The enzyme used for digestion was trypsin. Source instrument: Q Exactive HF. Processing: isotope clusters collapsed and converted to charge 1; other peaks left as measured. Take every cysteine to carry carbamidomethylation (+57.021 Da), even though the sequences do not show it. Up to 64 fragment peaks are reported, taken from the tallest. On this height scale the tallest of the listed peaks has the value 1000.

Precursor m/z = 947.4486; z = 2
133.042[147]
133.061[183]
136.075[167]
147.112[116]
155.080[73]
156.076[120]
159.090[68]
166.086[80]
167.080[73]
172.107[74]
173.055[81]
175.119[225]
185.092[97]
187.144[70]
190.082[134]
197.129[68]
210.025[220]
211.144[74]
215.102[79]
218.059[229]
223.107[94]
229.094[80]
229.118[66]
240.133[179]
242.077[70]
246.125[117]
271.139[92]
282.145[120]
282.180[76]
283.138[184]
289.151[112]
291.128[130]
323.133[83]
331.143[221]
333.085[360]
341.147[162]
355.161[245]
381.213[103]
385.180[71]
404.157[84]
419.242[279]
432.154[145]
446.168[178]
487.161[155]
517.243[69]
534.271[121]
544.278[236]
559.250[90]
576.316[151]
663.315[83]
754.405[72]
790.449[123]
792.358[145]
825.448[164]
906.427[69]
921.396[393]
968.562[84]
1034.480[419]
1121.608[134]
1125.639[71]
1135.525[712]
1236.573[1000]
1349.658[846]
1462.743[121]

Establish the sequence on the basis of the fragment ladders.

At charge 2+, a precursor m/z of 947.4486 gives a neutral mass of 1892.883 Da.

The y series goes from the C-terminus, and its starting value is water plus a proton (19.018):
y1 175.119: +156.101 = R
y3 419.242: +244.123 = a gap that fits F + P, or L/I + M (order open)
y4 534.271: +115.029 = D
y5 663.315: +129.044 = E
y6 792.358: +129.043 = E
y7 921.396: +129.038 = E
y8 1034.480: +113.084 = L/I
y9 1135.525: +101.045 = T
y10 1236.573: +101.048 = T
y11 1349.658: +113.085 = L/I
y12 1462.743: +113.085 = L/I
Whole peptide (MH+) minus the last y ion: 431.15 = a gap, not read here

The b ions, taken from the N-terminus, build up from a proton (1.007):
b2 215.102: +214.095 = a gap that fits D + V (order open)
b4 432.154: +217.052 = a gap that fits C(+57.02) + G (order open)

From these steps alone: [214.095][217.052]LLTTLEEED[244.123]R. Mass does not tell L from I, so L stands for either.

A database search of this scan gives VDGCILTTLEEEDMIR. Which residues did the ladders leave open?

214.095 = VD (calculated 214.095)
217.052 = GC[Carbamidomethyl] (calculated 217.052)
244.123 = MI (calculated 244.125)
The peptide's calculated mass is 1892.886 Da.

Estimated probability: 99%
Fragment ions:
mz,ion
1236.57,y10
1349.66,y11
1135.53,y9
1034.48,y8
921.40,y7
333.09,DGC internal
419.24,y3
218.06,GC internal
175.12,y1
331.14,GCI internal
446.17,DGCI internal
133.04,immonium C(cam)
432.15,b4
792.36,y6
1462.74,y12
534.27,y4
404.16,a4
663.32,y5
173.06,DG internal
215.10,b2
517.24,y4-17